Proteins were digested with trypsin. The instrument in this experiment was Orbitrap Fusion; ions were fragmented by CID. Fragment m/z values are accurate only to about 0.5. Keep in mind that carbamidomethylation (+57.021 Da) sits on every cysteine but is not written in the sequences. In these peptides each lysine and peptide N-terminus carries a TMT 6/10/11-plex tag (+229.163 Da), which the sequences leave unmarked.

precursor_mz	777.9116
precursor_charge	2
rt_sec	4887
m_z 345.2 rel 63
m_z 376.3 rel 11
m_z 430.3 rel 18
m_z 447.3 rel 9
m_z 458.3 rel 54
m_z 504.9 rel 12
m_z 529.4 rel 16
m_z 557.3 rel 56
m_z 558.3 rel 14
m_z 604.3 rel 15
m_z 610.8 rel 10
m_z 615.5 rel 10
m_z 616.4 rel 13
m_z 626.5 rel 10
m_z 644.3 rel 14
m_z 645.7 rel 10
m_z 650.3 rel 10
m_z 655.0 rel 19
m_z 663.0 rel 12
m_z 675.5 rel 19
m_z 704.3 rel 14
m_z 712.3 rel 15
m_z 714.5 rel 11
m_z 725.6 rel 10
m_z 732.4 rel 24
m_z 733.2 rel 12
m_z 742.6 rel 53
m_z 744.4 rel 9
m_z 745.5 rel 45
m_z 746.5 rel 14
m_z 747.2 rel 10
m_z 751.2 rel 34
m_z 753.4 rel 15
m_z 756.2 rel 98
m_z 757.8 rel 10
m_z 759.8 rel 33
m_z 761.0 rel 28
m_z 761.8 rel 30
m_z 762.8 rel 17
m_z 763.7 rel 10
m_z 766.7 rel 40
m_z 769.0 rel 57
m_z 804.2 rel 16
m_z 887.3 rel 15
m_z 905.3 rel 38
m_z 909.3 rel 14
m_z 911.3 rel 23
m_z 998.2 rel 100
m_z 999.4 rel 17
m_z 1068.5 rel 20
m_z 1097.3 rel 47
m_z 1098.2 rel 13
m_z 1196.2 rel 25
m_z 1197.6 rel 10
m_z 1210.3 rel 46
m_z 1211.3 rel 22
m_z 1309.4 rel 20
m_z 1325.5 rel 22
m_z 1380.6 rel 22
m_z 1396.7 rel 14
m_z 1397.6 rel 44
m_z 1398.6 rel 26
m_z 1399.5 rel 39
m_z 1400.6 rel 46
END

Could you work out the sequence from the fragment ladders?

Neutral precursor mass: 1553.809 Da, from m/z 777.9116 at charge 2+.

y ladder, starting at 19.018 for water plus a proton, read from the C-terminus:
y? 650.3: +631.3 = a gap, left open
y? 751.2: +100.9 = T
y? 911.3: +160.1 = C(+57.02)
y? 998.2: +86.9 = S
y? 1097.3: +99.1 = V
y? 1210.3: +113.0 = L/I
Taking the last y ion from MH+ leaves 344.5 = D with the terminal +229.16

b ladder from the N-terminus, baseline proton = 1.007:
b1 345.2: +344.2 = D with the terminal +229.16
b2 458.3: +113.1 = L/I
b3 557.3: +99.0 = V
b4 644.3: +87.0 = S
b5 804.2: +159.9 = C(+57.02)
b6 905.3: +101.1 = T
b7 1068.5: +163.2 = Y
b9 1309.4: +240.9 = possibly L/I + Q
b10 1380.6: +71.2 = A
From the final b ion to the full peptide (MH+, water subtracted): 156.2 = R

That gives DLVSCTY[240.9 Da]AR; these steps do not settle the rest. Read L as L or I.

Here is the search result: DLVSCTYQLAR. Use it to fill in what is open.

240.9 = QL (calculated 241.143)
Calculated mass 1553.807 Da; observed 1553.809 Da.

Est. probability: 99%
Peaks accounted for:
ion	m/z
b1	345.2
y6^2	376.3
a2	430.3
b2	458.3
b3	557.3
b3 M+1	558.3
b4	644.3
y5	650.3
y6	751.2
precursor-H2O^2	769.0
b5	804.2
b6-H2O	887.3
b6	905.3
y7	911.3
y8	998.2
y8 M+1	999.4
b7	1068.5
y9	1097.3
y9 M+1	1098.2
y10	1210.3
y10 M+1	1211.3
b9	1309.4
b10	1380.6